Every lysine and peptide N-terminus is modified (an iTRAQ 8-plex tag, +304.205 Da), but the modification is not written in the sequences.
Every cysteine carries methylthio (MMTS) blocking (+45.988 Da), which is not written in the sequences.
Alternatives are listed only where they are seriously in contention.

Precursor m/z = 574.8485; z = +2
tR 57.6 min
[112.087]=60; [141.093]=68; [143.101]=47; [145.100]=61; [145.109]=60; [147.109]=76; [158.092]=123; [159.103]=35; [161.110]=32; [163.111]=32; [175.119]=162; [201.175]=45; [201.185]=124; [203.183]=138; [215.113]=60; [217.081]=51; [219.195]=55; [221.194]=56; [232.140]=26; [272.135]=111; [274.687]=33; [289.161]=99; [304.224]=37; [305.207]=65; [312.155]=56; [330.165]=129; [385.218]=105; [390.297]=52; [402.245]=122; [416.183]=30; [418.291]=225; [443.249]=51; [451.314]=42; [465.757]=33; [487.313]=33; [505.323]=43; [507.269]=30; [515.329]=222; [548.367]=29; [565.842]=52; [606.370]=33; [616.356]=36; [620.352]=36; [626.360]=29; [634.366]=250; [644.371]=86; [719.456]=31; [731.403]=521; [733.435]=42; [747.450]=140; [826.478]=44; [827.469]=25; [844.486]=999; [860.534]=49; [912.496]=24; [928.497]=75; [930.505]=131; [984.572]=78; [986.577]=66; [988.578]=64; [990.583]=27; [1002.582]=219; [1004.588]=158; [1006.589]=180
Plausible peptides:
1. LSEILGGR, 99%
Molecular formula: C43[13C]7H89N14[15N]O15; Precursor error: -3.8 ppm; Share of listed intensity explained: 47%; Bond coverage: 7 of 7; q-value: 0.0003; Measured neutral mass: 1147.682 Da; Order not shown by the fragments: none
Ions assigned:
y1 175.119
y2 232.140
y3 289.161
y4 402.245
y5 515.329
y6 644.371
y7 731.403
b1 418.291
b2 505.323
b3 634.366
b4 747.450
b5 860.534
y1-17 158.092
y2-17 215.113
y3-17 272.135
y4-17 385.218
y6-18 626.360
b2-18 487.313
b3-18 616.356
a1 390.297
a3 606.370
a4 719.456
p-18(2+) 565.842
internal SE 217.081
internal SEI-18 312.155
internal SEI 330.165
internal SEIL 443.249
Imm-R-17 112.087

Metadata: Sample: Triticum aestivum. Conditions of this sample: strain: near-isogenic line pair qDSI.4B.1-8; material: flag leaf; time: 7 days after anthesis; fraction: 8. The peptides result from digestion with trypsin. The instrument in this experiment was Q Exactive HF.